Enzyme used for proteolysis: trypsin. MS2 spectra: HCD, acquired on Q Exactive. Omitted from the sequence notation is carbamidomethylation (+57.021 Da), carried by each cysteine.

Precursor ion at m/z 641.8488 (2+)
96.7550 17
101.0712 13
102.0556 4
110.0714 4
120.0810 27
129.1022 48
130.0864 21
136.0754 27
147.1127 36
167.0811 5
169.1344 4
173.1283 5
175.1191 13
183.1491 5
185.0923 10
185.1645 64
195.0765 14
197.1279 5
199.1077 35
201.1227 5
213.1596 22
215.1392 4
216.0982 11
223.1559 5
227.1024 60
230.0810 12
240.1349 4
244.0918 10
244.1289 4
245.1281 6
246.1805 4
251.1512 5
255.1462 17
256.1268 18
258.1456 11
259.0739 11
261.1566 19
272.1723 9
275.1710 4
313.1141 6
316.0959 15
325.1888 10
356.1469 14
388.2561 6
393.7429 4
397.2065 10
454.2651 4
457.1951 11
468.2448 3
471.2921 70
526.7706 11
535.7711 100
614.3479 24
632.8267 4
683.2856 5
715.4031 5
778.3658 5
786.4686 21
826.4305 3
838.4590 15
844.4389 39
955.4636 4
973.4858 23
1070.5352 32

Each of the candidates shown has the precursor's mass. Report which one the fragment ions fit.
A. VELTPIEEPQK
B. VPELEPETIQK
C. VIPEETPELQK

C fits best. Matches (b and y ions) = 2 for A, 6 for B and 10 for C.

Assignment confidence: secure
Matched peaks:
y9^2	535.7711
a2	185.1645
y1-H2O	129.1022
y7	844.4389
y1	147.1127
y9	1070.5352
y5	614.3479
y8	973.4858
b2	213.1596
y1-NH3	130.0864
internal-PEE	356.1469
Q immonium	101.0712
y9-H2O^2	526.7706
y2-NH3	258.1456
internal-PEET	457.1951
y3	388.2561
internal-PEETPE	683.2856
y6	715.4031
E immonium	102.0556
y8-H2O	955.4636
y2	275.1710
internal-PELQ	468.2448
y7-H2O	826.4305